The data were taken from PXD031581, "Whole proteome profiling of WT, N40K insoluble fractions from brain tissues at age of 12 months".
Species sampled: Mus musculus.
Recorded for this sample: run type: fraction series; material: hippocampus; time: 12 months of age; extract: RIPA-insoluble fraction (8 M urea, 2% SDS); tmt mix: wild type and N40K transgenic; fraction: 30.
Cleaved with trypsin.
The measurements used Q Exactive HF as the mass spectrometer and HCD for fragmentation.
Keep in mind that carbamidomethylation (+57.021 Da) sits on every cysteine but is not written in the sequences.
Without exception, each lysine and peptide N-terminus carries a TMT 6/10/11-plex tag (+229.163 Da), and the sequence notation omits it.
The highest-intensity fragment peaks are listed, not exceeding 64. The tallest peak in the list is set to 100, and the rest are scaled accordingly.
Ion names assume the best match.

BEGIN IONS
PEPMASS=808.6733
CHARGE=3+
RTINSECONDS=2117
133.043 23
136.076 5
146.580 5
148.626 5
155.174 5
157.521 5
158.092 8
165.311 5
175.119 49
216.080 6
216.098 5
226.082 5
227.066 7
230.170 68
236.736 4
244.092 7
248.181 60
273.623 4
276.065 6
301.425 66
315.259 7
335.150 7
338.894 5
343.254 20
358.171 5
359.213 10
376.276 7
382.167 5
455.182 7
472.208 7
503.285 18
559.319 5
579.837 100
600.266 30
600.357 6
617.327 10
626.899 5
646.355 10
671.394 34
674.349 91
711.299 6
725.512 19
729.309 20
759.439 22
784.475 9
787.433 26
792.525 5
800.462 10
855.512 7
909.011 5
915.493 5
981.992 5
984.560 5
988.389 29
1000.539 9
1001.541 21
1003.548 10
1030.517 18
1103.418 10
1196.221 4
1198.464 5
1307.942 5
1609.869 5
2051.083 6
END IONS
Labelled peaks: y1 +R = 175.119, y2 +C = 335.150, y3 +H = 472.208, y5 +GA = 600.266, y6 +E = 729.309, y9 +GSD = 988.389, y10 +D = 1103.418, b1 +L = 343.254, b2 +C = 503.285, b3 +N = 617.327, b4 +G = 674.349, b5 +I = 787.433, b6 +Q = 915.493, b7 +D = 1030.517, y1-NH3 = 158.092, y3-NH3 = 455.182, y6-H2O = 711.299, a1 = 315.259, a4 = 646.355, a5 = 759.439, imm. C(cam) = 133.043, tag ion = 230.170
Call: LCNGIQDCMDGSDEGAHCR (very strong)
Modifications: only the fixed ones
Monoisotopic mass: 2422.9925 Da
Protein match: Prolow-density lipoprotein receptor-related protein 1 (Lrp1, Q91ZX7)
Position in protein: 92-110
Species: Mus musculus